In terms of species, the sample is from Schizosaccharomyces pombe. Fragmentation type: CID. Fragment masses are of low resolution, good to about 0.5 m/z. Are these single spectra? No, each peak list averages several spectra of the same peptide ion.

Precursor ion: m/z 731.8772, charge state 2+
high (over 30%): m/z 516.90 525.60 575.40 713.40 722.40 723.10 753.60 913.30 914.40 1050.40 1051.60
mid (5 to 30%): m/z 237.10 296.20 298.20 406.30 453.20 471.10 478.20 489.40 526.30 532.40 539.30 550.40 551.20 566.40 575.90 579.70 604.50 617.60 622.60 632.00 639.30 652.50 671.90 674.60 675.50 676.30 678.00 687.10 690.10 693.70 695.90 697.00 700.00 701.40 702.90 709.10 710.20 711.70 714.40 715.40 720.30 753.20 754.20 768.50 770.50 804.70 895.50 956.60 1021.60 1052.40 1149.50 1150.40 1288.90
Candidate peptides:
* SLIVHC(+57.02)TYSQVR (confidence 0.99)
PTMs: carbamidomethylation on C6
Calculated mass: 1461.7398 Da
Organism: Schizosaccharomyces pombe
Residues whose order the peaks leave open: S1-L2, S9-R12
Fragment assignments: y4 at 489.40, y5 at 652.50, y6 at 753.60, y7 at 913.30, y8 at 1050.40, y8++ at 525.60, y9 at 1149.50, y9++ at 575.40, y10++ at 632.00, b5 at 550.40, b6 at 710.20, b7++ at 406.30, y4-H2O at 471.10, y7-H2O at 895.50, y8-H2O++ at 516.90, y10-H2O++ at 622.60, b3-H2O at 296.20, b5-H2O at 532.40, b8-H2O at 956.60, precursor-H2O++ at 723.10, y7 M+1 at 914.40, y8 M+1 at 1051.60, y9 M+1 at 1150.40